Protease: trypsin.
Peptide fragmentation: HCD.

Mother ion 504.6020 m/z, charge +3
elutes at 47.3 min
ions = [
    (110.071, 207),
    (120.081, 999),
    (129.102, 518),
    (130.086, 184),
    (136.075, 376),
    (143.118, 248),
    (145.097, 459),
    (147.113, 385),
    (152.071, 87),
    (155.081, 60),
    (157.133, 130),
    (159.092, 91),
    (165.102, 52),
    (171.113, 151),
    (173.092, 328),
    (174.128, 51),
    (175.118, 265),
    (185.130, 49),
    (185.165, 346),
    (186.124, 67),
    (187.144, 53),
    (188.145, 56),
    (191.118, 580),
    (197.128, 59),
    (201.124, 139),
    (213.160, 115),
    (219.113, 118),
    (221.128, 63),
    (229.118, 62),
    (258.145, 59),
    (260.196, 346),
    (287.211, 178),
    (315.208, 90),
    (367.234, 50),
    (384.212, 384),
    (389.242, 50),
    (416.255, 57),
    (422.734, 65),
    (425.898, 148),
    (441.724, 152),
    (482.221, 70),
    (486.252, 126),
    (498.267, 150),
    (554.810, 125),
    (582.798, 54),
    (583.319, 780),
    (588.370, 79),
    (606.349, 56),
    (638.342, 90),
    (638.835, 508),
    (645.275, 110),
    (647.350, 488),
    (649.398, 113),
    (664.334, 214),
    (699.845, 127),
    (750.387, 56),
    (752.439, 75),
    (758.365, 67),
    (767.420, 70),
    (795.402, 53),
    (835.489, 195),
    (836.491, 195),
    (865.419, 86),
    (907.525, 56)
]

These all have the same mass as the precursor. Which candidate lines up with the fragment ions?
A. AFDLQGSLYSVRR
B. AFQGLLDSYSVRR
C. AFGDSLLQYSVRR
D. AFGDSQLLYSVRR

Candidate B. In terms of matched b and y ions, the counts are 3 for A, 9 for B, 3 for C and 3 for D.

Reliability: 99%
Annotation:
imm F: 120.081
imm Y: 136.075
int GL-CO: 143.118
int GL: 171.113
y(1): 175.118
a(2): 191.118
int LD-CO: 201.124
b(2): 219.113
int LD: 229.118
y(6)²⁺: 384.212
y(7)²⁺: 441.724
y(8)²⁺: 498.267
y(9)²⁺: 554.810
y(10)²⁺: 583.319
y(11)-H2O²⁺: 638.342
y(11)-NH3²⁺: 638.835
y(11)²⁺: 647.350
y(6)-NH3: 750.387
y(6): 767.420
y(7)-NH3: 865.419